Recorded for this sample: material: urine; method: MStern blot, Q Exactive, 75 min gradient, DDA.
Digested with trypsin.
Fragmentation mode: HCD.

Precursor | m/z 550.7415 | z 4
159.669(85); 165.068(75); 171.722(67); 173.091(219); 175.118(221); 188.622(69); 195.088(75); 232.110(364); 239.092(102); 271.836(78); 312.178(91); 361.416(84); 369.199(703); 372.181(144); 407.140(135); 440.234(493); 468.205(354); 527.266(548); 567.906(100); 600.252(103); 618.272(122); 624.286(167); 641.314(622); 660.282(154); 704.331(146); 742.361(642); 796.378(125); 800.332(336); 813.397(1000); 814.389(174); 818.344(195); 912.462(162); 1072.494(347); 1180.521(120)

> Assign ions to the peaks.
173.091 = a2+, 175.118 = y1+, 195.088 = internal-GH, 312.178 = y2+, 369.199 = y3+, 407.140 = internal-M[+15.9949]C[+57.0215]V, 440.234 = y4+, 527.266 = y5+, 624.286 = y6-NH3+, 641.314 = y6+, 660.282 = b6+, 742.361 = y7+, 796.378 = y8-NH3+, 800.332 = b8-H2O+, 813.397 = y8+, 818.344 = b8+, 912.462 = y9+, 1072.494 = y10+

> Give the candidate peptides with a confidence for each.
AEKSDEGTYM[+15.9949]C[+57.0215]VATNSAGHR - 99%

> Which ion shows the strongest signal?
That peak, m/z 813.397, is y8+: the last 8 residues (ATNSAGHR), charge 1+.

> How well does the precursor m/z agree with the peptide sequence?
Since the calculated m/z is 550.7403, the error works out to +2.2 ppm.